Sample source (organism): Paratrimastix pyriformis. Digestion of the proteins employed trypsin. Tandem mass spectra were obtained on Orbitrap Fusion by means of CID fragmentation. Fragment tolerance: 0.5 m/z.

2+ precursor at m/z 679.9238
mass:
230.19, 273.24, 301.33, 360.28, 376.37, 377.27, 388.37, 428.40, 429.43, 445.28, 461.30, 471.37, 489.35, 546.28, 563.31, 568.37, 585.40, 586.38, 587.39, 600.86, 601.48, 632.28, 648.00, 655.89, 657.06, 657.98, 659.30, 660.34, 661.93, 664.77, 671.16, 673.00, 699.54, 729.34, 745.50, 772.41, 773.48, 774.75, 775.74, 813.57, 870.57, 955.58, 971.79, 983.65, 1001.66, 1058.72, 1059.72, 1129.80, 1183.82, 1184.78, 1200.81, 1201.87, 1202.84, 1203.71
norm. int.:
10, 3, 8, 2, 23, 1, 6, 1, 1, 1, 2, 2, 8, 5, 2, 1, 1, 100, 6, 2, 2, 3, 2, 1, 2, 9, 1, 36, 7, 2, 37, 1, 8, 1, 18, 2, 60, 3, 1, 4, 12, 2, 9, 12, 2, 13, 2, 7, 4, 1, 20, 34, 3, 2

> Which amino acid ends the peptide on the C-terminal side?
The residue is lysine (K).

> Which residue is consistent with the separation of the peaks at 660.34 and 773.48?
A residue mass of 113.08, that of leucine or isoleucine (L/I), matches the observed gap of 113.14.

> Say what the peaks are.
376.37 [y1], 586.38 [y3], 699.54 [y4], 813.57 [y5], 971.79 [y7], 1058.72 [y8], 301.33 [b1], 388.37 [b2], 546.28 [b4], 660.34 [b5], 773.48 [b6], 983.65 [b8], 273.24 [a1], 360.28 [a2], 461.30 [a3], 745.50 [a6], 489.35 [b3 or y2], 870.57 [y6 or b7], 671.16 [precursor-H2O 2+], 377.27 [y1 iso1], 587.39 [y3 iso1], 1059.72 [y8 iso1]

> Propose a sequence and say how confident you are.
[TMT6plex]-ASTGNIPLK[TMT6plex]
Match confidence: very high

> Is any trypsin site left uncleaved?
No missed cleavages.

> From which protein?
Serine hydroxymethyltransferase (PAPYR_1430, M4QUY1), residues 17 to 25.